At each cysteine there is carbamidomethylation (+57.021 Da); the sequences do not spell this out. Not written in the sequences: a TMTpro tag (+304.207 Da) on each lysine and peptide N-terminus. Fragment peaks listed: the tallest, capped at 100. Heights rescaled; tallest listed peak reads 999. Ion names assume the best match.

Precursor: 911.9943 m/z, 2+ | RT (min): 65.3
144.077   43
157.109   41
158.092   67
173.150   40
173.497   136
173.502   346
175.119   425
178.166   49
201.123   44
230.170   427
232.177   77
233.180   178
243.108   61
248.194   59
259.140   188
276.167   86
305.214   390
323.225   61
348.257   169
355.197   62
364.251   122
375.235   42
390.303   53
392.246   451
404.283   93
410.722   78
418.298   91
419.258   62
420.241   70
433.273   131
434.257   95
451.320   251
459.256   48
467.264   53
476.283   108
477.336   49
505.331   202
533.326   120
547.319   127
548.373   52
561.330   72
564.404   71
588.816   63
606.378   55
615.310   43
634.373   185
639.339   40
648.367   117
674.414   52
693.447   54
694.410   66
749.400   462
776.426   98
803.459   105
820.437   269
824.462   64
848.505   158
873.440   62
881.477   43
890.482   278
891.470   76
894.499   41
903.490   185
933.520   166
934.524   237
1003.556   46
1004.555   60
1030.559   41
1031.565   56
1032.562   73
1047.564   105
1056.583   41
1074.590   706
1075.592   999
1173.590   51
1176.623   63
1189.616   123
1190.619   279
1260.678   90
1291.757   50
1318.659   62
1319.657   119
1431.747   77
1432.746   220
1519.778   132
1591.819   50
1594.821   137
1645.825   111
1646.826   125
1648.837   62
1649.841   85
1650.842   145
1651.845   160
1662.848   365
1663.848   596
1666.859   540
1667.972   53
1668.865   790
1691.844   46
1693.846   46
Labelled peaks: 1074.590 (y10), 749.400 (b4), 392.246 (b1), 175.119 (y1), 305.214 (whole tag), 820.437 (b5), 505.331 (b2), 259.140 (y2-NH3), 634.373 (b3), 903.490 (p-NH3++), 933.520 (b6), 547.319 (y5), 1189.616 (y11), 364.251 (a1), 648.367 (y6), 476.283 (y4), 1047.564 (b7), 776.426 (y7), 276.167 (y2), 1431.747 (y13), 158.092 (y1-NH3), 873.440 (y8-NH3), 1318.659 (y12), 606.378 (a3), 477.336 (a2), 459.256 (y4-NH3), 1003.556 (y9), 375.235 (y3), 1056.583 (y10-H2O), 157.109 (y1-H2O)
First choice: SLEDALNQTATVTR
Probability: 99%
Chemical formula: C70[13C]7H132N20[15N]2O28; Monoisotopic mass: 1821.9757 Da; Precursor error: -0.9 ppm; Bonds covered: 13 of 13; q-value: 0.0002; Species: Rattus norvegicus; Measured neutral mass: 1821.974 Da; Order not shown by the fragments: none

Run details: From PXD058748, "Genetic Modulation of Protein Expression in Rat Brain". Taxonomy: Rattus norvegicus. Conditions of this sample: material: whole brain. The sample was digested using trypsin. Acquisition: HCD on Orbitrap Fusion.